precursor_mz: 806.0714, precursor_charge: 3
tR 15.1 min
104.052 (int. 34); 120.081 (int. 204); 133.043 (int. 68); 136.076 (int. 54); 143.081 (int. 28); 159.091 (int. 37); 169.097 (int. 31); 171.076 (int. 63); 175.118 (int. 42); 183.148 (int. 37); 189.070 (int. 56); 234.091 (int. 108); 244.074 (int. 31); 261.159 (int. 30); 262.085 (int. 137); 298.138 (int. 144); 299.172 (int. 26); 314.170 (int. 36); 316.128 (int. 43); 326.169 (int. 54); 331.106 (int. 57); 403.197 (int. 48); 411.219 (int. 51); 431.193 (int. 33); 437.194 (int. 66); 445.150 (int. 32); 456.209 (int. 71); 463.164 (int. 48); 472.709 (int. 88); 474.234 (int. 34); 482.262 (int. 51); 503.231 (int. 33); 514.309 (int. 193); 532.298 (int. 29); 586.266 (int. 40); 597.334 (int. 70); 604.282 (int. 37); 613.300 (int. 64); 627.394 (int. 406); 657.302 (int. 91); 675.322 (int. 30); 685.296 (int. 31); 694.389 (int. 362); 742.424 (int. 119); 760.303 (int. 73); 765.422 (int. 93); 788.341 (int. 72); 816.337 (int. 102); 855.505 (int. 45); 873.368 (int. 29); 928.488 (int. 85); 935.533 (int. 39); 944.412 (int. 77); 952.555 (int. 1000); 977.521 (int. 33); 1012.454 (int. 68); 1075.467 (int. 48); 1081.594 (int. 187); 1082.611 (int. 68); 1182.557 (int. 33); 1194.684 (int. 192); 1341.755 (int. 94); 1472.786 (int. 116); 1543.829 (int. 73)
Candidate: C[Carbamidomethyl]TSNPAEIAMFLEPLDLPNKR 0.99
Molecular formula: C105H170N28O33S2; Mass error: -0.1 ppm; Intensity explained: 67%; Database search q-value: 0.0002
Fragment matches:
y1+	175.118
y4+	514.309
y5+	627.394
y6+	742.424
y7+	855.505
y8+	952.555
y9+	1081.594
y10+	1194.684
y11+	1341.755
y12+	1472.786
y13+	1543.829
y17++	977.521
b2+	262.085
b4+	463.164
b7+	760.303
b8+	873.368
b9+	944.412
b10+	1075.467
y8-NH3+	935.533
y9-H2O++	532.298
b2-H2O+	244.074
b3-H2O+	331.106
b4-H2O+	445.150
a1+	133.043
a2+	234.091
internal-PA	169.097
internal-FL	261.159
internal-PAE	298.138
internal-AEI	314.170
internal-PLD	326.169
internal-PAEIA	482.262
internal-PAEIAM	613.300
M immonium	104.052
F immonium	120.081

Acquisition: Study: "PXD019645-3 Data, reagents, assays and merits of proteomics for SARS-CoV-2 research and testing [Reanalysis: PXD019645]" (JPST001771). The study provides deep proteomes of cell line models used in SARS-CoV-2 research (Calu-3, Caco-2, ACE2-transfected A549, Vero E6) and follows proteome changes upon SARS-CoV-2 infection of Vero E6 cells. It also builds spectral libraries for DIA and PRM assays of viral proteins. Cell lysates digested, peptides fractionated into many fractions (possibly stable isotope labelled), analysed by LC-MS/MS on an Orbitrap Fusion Lumos; reanalysed with MaxQuant. Digestion of the proteins employed trypsin. Instrument | Orbitrap Fusion Lumos.